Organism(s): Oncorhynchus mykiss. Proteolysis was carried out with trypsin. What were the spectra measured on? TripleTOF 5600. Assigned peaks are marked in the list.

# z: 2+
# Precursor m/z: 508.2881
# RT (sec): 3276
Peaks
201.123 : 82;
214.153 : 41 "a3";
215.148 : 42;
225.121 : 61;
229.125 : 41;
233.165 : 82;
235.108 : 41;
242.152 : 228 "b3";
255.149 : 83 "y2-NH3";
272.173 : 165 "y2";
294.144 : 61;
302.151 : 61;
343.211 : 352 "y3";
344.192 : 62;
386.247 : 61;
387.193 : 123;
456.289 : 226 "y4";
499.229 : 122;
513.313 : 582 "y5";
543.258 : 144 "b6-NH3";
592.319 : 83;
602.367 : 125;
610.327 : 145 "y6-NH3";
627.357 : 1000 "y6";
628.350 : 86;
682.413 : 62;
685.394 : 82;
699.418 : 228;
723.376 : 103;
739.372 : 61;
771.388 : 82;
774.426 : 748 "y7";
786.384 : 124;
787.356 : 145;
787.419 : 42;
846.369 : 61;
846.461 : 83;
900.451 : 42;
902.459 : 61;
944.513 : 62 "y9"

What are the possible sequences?
  AGLFNGLAPR - secure

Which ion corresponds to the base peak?
m/z 627.357 is labelled y6, which refers to the last 6 residues (NGLAPR), charge 1+.

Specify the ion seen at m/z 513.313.
Peak at m/z 513.313, assigned y5: the last 5 residues (GLAPR), charge 1+.

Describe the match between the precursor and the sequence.
By calculation the m/z is 508.2878, which means an error of +0.6 ppm.

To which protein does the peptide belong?
Mitochondrial carrier homolog 2 (GSONMT00080777001, A0A060VYG7), residues 158 to 167; the same sequence is also encoded elsewhere (other genes: 5).